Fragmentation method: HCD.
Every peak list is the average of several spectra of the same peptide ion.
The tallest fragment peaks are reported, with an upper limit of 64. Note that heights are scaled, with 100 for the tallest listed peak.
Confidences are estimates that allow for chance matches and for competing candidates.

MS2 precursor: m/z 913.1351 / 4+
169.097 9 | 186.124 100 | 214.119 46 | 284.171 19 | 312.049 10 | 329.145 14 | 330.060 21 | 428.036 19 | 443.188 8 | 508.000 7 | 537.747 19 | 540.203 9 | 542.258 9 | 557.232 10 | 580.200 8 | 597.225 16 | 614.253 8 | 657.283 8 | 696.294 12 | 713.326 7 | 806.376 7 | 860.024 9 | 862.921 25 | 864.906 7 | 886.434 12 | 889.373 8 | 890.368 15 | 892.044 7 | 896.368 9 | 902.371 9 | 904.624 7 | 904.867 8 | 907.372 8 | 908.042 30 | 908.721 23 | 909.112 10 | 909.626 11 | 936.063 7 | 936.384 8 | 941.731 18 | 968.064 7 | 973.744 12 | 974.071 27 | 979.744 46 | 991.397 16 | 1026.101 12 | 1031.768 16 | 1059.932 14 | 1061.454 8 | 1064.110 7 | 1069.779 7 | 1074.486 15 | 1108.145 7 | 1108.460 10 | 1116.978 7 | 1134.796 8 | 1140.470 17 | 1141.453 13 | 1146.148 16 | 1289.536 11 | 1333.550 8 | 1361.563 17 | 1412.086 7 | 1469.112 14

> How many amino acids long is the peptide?
Residues: 35.

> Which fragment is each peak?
{"a2": 186.124, "b2": 214.119, "y2": 284.171, "b3": 329.145, "b4": 443.188, "y9++": 537.747, "b5-NH3": 540.203, "y4": 542.258, "b5": 557.232, "b6-NH3": 597.225, "b6": 614.253, "y5": 657.283, "b7-NH3": 696.294, "b7": 713.326, "y24+++": 860.024, "y7": 886.434, "y16++": 890.368, "y26+++": 908.042, "y27+++": 941.731, "y28+++": 979.744, "y18++": 991.397, "y30+++": 1031.768, "y19++": 1059.932, "y31+++": 1069.779, "y9": 1074.486, "b23-NH3++": 1108.460, "b23++": 1116.978, "y33+++": 1146.148, "y24++": 1289.536, "y26++": 1361.563, "y27++": 1412.086, "y28++": 1469.112}

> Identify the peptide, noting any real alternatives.
NVDNNGVNTGSGGTMLHSDGSSMNNDGMTKDEEHK
Confidence in the match: almost certain

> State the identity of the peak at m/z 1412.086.
m/z 1412.086: y27++, the last 27 residues (TGSGGTMLHSDGSSMNNDGMTKDEEHK), charge 2+.

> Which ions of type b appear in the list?
b2, b3, b4, b5, b6, b7 and b23.

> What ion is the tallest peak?
The m/z 186.124 peak is a2, meaning the first 2 residues (NV), charge 1+, minus CO.